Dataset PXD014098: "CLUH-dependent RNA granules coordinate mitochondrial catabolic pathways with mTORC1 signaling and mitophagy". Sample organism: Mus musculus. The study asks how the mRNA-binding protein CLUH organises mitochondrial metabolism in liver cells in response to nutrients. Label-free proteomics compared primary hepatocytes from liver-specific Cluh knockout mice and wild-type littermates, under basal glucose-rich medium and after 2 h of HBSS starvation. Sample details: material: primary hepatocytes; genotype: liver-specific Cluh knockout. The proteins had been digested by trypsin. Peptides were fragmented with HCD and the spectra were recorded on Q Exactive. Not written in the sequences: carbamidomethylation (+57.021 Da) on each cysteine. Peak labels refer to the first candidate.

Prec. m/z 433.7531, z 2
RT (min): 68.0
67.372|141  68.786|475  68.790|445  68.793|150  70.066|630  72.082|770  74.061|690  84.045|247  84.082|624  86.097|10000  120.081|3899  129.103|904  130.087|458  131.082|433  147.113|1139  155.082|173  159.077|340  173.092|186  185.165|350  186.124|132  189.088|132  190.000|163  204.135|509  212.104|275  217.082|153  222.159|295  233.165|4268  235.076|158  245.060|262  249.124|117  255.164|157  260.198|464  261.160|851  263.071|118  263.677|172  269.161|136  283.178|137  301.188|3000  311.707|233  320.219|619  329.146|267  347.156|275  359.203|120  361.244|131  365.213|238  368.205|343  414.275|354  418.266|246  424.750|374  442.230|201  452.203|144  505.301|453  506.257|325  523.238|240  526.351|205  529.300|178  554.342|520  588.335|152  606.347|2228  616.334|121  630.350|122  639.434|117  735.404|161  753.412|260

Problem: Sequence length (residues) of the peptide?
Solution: Residue count: 8.

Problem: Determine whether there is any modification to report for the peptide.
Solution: No, there is none to report.

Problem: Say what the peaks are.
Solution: 147.113 y1; 260.198 y2; 361.244 y3; 418.266 y4; 505.301 y5; 606.347 y6; 753.412 y7; 261.160 b2; 506.257 b5; 129.103 y1-H2O; 130.087 y1-NH3; 588.335 y6-H2O; 735.404 y7-H2O; 368.205 y7-H2O++; 233.165 a2; 424.750 precursor-H2O++; 131.082 int. GT-CO; 159.077 int. GT; 189.088 int. TS; 249.124 int. FT; 347.156 int. TSGT; 74.061 immonium T; 84.082 immonium K-NH3; 86.097 immonium L/I; 120.081 immonium F

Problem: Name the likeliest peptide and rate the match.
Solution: LFTSGTIK (prob. 99%)
Likely co-fragmented peptide: LVRGQLTDIPGK/3 at m/z 432.93, with 204.135 y2; 301.188 y3; 414.275 y4; 529.300 y5; 554.342 b5; 630.350 y6